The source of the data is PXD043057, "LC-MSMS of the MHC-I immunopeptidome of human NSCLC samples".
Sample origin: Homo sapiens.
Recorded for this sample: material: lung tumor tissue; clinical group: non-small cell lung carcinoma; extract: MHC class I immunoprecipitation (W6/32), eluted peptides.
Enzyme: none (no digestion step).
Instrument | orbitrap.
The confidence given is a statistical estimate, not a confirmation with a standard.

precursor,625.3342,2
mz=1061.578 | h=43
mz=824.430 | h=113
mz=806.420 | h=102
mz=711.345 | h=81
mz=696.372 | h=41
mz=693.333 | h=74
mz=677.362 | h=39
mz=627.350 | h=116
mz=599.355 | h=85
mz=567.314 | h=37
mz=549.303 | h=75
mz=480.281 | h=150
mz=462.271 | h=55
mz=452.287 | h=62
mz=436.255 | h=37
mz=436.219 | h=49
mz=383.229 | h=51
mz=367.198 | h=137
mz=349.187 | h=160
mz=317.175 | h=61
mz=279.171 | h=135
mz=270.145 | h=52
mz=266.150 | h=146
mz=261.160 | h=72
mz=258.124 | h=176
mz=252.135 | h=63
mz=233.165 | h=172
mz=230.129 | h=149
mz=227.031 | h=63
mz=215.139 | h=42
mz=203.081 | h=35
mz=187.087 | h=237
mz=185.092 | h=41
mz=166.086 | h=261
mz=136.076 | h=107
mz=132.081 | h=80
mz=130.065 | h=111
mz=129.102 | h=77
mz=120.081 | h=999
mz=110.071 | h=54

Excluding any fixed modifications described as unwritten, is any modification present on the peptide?
No, there is none to report.

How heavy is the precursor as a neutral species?
By the relation M = (m/z − 1.00728) × 2, M is 1248.654 Da.

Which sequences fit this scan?
AWSPPATLFLF (almost certain)

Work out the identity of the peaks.
120.081: immonium F
166.086: y1
185.092: int(SP)
215.139: int(TL)
230.129: a2
252.135: int(PAT-H2O)
258.124: b2
261.160: y2-H2O
266.150: int(PPA)
270.145: int(PAT)
279.171: y2
367.198: int(PPAT)
383.229: int(PATL)
480.281: int(PPATL)
627.350: int(PPATLF)
693.333: b7-H2O
711.345: b7
806.420: b8-H2O
824.430: b8

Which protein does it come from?
Lysyl oxidase homolog 4 (LOXL4, Q96JB6), residues 2 to 12.